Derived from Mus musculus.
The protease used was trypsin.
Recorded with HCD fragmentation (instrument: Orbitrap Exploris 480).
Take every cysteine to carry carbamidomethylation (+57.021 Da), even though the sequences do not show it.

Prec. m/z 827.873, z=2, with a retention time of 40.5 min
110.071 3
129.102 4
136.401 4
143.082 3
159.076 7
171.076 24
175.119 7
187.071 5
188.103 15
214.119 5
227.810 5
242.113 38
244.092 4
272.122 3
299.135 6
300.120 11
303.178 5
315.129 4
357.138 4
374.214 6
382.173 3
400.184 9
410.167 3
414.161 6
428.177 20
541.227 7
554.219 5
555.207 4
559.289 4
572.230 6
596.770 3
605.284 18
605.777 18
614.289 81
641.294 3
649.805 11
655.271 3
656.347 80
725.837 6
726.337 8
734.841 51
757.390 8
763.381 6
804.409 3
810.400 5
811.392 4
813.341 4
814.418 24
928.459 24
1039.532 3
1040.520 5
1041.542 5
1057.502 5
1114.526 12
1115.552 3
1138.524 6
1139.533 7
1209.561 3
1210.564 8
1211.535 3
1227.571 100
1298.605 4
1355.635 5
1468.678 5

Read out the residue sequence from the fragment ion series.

Neutral precursor mass: 1653.731 Da, from m/z 827.873 at charge 2+.

From the C-terminus, the y series, with water plus one proton (19.018) as its origin:
y1 175.119: +156.101 = R
y 303.178: +128.059 = possibly Q, or A + G (order not shown)
y 374.214: +71.036 = A
y 559.289: +185.075 = possibly A + N, or G + Q (order not shown)
y 656.347: +97.058 = P
y 757.390: +101.043 = T
y 814.418: +57.028 = G
y 928.459: +114.041 = N
y 1057.502: +129.043 = E
y 1114.526: +57.024 = G
y 1227.571: +113.045 = P(+15.99)
y 1298.605: +71.034 = A
y 1355.635: +57.030 = G
y 1468.678: +113.043 = P(+15.99)
Intact peptide (MH+) less the final y ion: 186.06 = possibly W, or A + D, or E + G (order not shown)

Stepping through the b ions from the N-terminus, beginning from a proton (1.007):
b 187.071: +186.064 = possibly W, or A + D, or E + G (order not shown)
b 300.120: +113.049 = P(+15.99)
b 357.138: +57.018 = G
b 428.177: +71.039 = A
b 541.227: +113.050 = P(+15.99)

Sequence with mass gaps: <186.064>P(ox)GAP(ox)GENGTP<185.075>A<128.059>R.

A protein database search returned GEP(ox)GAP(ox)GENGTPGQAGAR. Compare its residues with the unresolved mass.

The gap of 186.064 is GE, calculated 186.064.
The gap of 185.075 is GQ, calculated 185.080.
The gap of 128.059 is GA, calculated 128.059.
The whole peptide comes to 1653.734 Da, against 1653.731 measured.

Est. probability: 0.90
Annotated peaks: 1227.57 = y13, 614.29 = y13++, 656.35 = y7, 734.84 = y16++, 242.11 = P(ox)GA internal, 928.46 = y10, 814.42 = y9, 171.08 = P(ox)G internal, 428.18 = b5, 605.28 = y13-H2O++, 605.78 = y13-NH3++, 1114.53 = y12, 300.12 = b3, 649.81 = y14++, 400.18 = a5, 757.39 = y8, 726.34 = y16-H2O++ M+1, 159.08 = a2, 541.23 = b6, 175.12 = y1, 414.16 = P(ox)GEN internal, 374.21 = y4, 725.84 = y16-H2O++, 572.23 = P(ox)GENGT internal, 299.14 = GAP(ox)G internal, 1057.50 = y11, 187.07 = b2, 1355.64 = y15, 1468.68 = y16, 303.18 = y3, 244.09 = EN internal, 357.14 = b4, 559.29 = y6, 1298.61 = y14, 410.17 = b5-H2O, 641.29 = y14-NH3++, 143.08 = P(ox)G-CO internal, 1209.56 = y13-H2O, 272.12 = a3